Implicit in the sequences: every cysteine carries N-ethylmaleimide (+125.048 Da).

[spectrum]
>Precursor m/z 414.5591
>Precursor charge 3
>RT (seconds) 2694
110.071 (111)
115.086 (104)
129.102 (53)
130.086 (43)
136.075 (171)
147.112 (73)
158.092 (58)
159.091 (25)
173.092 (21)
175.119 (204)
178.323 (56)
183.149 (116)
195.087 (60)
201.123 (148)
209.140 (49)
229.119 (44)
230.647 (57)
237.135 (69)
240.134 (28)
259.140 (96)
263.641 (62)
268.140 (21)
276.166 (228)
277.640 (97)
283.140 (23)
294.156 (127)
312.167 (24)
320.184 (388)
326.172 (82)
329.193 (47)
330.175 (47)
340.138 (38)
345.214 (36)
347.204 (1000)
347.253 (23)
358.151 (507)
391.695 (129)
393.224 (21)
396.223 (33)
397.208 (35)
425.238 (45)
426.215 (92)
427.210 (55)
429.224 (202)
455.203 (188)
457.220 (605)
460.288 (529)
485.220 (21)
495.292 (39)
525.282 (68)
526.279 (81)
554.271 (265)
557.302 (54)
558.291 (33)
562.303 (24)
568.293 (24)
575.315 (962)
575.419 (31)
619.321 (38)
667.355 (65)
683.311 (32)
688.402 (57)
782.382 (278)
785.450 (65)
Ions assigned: [(347.204, "y3"), (575.315, "y5"), (457.220, "b4"), (460.288, "y4"), (358.151, "b3"), (782.382, "b7"), (554.271, "b5"), (276.166, "y2"), (175.119, "y1"), (429.224, "a4"), (136.075, "imm(Y)"), (201.123, "ID-CO internal"), (391.695, "b7^2"), (294.156, "GHV internal"), (110.071, "imm(H)"), (277.640, "b5^2"), (259.140, "y2-NH3"), (326.172, "PID internal"), (526.279, "a5"), (237.135, "HV internal"), (667.355, "b6"), (785.450, "y7"), (195.087, "GH internal"), (158.092, "y1-NH3"), (230.647, "y4^2"), (688.402, "y6"), (557.302, "y5-H2O"), (209.140, "HV-CO internal"), (329.193, "y3-H2O"), (330.175, "y3-NH3"), (425.238, "VPID internal"), (229.119, "ID internal"), (340.138, "b3-H2O"), (558.291, "y5-NH3"), (173.092, "AT internal")]
Candidate peptides:
- YGHVPIDIATR (almost certain)
Formula: C56H88N16O16 | Precursor error: -0.8 ppm | Explained intensity: 79% | Backbone bonds with an ion: 8 of 10 | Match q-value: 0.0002 | Residues whose order the peaks leave open: Y1-H3

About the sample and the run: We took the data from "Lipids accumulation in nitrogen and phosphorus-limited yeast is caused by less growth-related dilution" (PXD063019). Species in the dataset: Yarrowia lipolytica and Rhodotorula toruloides. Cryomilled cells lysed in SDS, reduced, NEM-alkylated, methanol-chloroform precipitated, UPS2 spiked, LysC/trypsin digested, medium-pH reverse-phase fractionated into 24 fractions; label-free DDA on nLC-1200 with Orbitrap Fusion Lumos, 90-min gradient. Conditions of this sample: strain: IFO0880; material: cells; method: label-free data-dependent acquisition, Orbitrap Fusion Lumos. Proteolysis was carried out with trypsin. Tandem mass spectra were obtained by HCD.